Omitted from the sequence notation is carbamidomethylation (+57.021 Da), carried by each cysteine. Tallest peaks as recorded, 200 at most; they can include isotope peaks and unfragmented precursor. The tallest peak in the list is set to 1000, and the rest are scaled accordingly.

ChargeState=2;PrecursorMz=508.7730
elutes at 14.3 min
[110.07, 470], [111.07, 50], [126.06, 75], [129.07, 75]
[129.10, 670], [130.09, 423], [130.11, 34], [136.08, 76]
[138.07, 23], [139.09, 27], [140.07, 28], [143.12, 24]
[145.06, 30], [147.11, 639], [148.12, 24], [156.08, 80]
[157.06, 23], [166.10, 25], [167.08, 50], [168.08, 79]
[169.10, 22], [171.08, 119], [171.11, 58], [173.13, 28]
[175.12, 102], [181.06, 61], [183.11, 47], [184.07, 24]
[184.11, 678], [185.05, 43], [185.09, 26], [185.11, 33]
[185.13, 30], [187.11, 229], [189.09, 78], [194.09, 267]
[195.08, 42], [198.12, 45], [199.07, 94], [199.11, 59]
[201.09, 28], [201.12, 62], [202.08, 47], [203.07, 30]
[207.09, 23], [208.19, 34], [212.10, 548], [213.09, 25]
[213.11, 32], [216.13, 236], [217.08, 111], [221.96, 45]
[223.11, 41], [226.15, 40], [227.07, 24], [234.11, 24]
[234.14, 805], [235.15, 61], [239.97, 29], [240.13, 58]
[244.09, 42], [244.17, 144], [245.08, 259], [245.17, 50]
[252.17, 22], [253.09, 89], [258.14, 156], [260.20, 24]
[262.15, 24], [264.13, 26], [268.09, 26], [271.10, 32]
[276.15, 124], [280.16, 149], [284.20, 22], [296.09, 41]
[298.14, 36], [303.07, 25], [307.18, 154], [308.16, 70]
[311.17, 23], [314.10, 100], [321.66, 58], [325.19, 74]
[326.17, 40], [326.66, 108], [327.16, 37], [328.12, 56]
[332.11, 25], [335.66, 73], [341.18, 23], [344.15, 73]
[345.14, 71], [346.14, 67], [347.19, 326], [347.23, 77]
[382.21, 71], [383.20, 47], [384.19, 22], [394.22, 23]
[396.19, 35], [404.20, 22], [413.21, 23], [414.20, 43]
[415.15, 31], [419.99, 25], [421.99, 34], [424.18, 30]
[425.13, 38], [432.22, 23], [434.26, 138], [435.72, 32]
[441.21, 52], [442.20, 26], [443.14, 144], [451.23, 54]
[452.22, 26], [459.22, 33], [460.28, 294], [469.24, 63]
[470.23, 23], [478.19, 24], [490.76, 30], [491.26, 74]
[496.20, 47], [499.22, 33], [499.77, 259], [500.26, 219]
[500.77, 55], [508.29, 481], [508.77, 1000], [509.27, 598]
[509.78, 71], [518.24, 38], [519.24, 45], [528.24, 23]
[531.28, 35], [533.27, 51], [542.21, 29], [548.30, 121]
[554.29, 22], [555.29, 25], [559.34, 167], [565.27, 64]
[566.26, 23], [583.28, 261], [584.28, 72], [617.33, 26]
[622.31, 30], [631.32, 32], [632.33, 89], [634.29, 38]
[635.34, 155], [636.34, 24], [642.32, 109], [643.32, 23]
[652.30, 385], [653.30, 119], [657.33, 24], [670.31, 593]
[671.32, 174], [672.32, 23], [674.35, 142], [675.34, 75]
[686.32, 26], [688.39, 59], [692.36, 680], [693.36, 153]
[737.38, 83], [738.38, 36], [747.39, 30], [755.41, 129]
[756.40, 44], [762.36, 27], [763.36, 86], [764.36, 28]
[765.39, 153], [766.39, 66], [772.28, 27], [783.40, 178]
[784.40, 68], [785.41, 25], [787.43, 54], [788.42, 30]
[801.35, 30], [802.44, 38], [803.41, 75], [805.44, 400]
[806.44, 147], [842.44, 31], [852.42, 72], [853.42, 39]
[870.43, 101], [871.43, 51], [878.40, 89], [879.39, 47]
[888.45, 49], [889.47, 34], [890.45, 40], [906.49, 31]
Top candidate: QT(-18.01)LGSNSLSK
Match probability: 90%
Modifications: dehydration on T2 | Calculated monoisotopic mass: 1015.5298 Da | Precursor error: +1.6 ppm | Share of listed intensity explained: 63% | Bond coverage: 8 of 9 | Precursor neutral mass: 1015.531 Da | Residues the ladder does not order: Q1-T2
Identified fragments:
mz,ion
129.10,y1-H2O
130.09,y1-NH3
130.11,y1-H2O isotope
143.12,int(LG-CO)
145.06,int(GS)
147.11,y1
148.12,y1 isotope
171.11,int(LG)
173.13,int(SL-CO)
183.11,int(SL-H2O)
184.07,int(SN-H2O)
184.11,a2
185.11,a2 isotope
194.09,b2-H2O
195.08,b2-NH3
201.12,int(SL)
202.08,int(SN)
212.10,b2
213.11,b2 isotope
216.13,y2-H2O
234.14,y2
235.15,y2 isotope
240.13,int(LGS-H2O)
258.14,int(LGS)
307.18,b3-H2O
308.16,b3-NH3
325.19,b3
341.18,int(T(-18.01)LGS)
346.14,int(GSNS)
347.23,y3
382.21,b4
394.22,y8-H2O^2
434.26,y4
451.23,b5-H2O
452.22,b5-NH3
469.24,b5
499.77,parent-H2O^2
500.26,parent-H2O^2 isotope
500.77,parent-H2O^2 2nd isotope
508.77,parent^2
509.27,parent^2 isotope
509.78,parent^2 2nd isotope
531.28,y5-NH3
548.30,y5
555.29,a6
565.27,b6-H2O
583.28,b6
584.28,b6 isotope
617.33,y6-H2O
635.34,y6
636.34,y6 isotope
642.32,a7
643.32,a7 isotope
652.30,b7-H2O
653.30,b7-H2O isotope
670.31,b7
671.32,b7 isotope
672.32,b7 2nd isotope
674.35,y7-H2O
675.34,y7-NH3
692.36,y7
693.36,y7 isotope
755.41,a8
756.40,a8 isotope
765.39,b8-H2O
766.39,b8-H2O isotope
783.40,b8
784.40,b8 isotope
785.41,b8 2nd isotope
787.43,y8-H2O
788.42,y8-NH3
805.44,y8
806.44,y8 isotope
842.44,a9
852.42,b9-H2O
853.42,b9-H2O isotope
870.43,b9
871.43,b9 isotope

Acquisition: Proteins were subjected to digestion with trypsin. Run on Q Exactive, fragmented with HCD.